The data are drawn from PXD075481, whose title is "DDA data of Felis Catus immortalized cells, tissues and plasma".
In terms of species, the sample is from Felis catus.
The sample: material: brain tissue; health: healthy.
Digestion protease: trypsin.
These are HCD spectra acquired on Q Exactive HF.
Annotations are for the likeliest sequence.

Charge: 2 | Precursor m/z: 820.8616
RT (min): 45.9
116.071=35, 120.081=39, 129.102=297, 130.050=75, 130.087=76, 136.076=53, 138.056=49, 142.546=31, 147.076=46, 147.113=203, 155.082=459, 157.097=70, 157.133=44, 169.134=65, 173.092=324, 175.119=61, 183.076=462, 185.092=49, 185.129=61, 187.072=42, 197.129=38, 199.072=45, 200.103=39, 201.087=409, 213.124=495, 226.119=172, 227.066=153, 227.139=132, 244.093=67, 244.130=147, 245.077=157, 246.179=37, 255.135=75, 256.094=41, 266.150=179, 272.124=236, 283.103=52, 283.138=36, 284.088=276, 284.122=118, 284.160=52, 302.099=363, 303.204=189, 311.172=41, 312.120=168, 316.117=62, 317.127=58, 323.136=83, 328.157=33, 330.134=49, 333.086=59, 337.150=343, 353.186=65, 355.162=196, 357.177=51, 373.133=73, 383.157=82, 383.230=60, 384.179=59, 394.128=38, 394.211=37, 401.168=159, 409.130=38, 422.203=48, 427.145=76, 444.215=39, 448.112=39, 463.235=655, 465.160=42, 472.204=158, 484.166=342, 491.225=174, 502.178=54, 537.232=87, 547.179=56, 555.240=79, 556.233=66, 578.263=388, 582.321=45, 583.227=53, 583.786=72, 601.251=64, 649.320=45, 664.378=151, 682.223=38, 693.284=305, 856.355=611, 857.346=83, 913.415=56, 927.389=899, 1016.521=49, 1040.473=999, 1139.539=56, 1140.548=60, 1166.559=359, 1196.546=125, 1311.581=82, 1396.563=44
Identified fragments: y1 at 147.11, y2 at 246.18, y3 at 303.20, y4 at 463.24, y5 at 578.26, y6 at 693.28, y7 at 856.36, y8 at 927.39, y9 at 1040.47, y10 at 1139.54, y11 at 1196.55, y12 at 1311.58, b2 at 201.09, b3 at 330.13, b5 at 502.18, b6 at 601.25, y1-H2O at 129.10, y1-NH3 at 130.09, b2-H2O at 183.08, b3-H2O at 312.12, b4-H2O at 427.15, b5-H2O at 484.17, b6-H2O at 583.23, a2 at 173.09, int GV at 157.10, int IA-CO at 157.13, int IA at 185.13, int ED-H2O at 227.07, int ED at 245.08, int DGV at 272.12, int EDG-H2O at 284.09, int EDG at 302.10, int AED at 316.12, int C[Carbamidomethyl]GV at 317.13, int DC[Carbamidomethyl]G at 333.09, int AEDG at 373.13, int YDD at 394.13, int EDGV at 401.17, int DDC[Carbamidomethyl]G at 448.11, int AYDD at 465.16, immonium Y at 136.08, y10 iso1 at 1140.55
Match: EAEDGVIAYDDC[Carbamidomethyl]GVK, probability 99%
Molecular formula: C68H105N17O28S; Share of listed intensity explained: 62%; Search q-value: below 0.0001; Protein: Cold shock domain containing E1 (CSDE1, A0ABI7YGP8); Protein positions: 468-482; Taxon: Felis catus; Precursor neutral mass: 1639.709 Da